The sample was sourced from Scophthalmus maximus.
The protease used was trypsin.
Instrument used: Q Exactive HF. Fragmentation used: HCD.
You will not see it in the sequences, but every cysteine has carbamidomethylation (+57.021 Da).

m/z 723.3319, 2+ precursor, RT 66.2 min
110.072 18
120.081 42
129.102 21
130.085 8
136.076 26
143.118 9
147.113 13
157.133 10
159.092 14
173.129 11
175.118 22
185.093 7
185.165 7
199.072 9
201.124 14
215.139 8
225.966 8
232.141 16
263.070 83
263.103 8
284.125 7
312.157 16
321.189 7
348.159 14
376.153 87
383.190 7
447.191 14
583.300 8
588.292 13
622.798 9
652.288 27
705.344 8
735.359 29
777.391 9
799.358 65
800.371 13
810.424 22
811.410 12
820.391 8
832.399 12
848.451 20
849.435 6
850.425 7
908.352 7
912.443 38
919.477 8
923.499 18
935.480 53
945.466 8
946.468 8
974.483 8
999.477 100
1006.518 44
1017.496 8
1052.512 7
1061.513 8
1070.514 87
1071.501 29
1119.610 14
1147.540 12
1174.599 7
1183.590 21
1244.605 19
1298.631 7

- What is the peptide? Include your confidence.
  1. M(ox)DLASLFCM(ox)IGR (0.99)

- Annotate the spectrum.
  imm F 120.081
int SL-CO 173.129
y(1) 175.118
b(2)-CH4SO 199.072
int SL 201.124
y(2) 232.141
b(2) 263.070
b(3)-CH4SO 312.157
a(3) 348.159
b(3) 376.153
b(4)-CH4SO 383.190
b(4) 447.191
y(10)-H2O++ 583.300
y(5)-CH4SO 588.292
y(5) 652.288
y(6)-CH4SO 735.359
y(6) 799.358
y(7) 912.443
y(8)-CH4SO 935.480
y(8) 999.477
y(9)-CH4SO 1006.518
y(9)-H2O 1052.512
y(9) 1070.514
y(10) 1183.590
y(11) 1298.631

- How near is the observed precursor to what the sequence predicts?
  The calculated value is m/z 723.3329, and the resulting error is -1.4 ppm.

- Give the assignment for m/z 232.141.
  The peak at m/z 232.141 belongs to y(2), i.e. the last 2 residues (GR), charge 1+.

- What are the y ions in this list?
  y1, y2, y5, y6, y7, y8, y9, y10 and y11.

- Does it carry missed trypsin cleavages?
  There are none.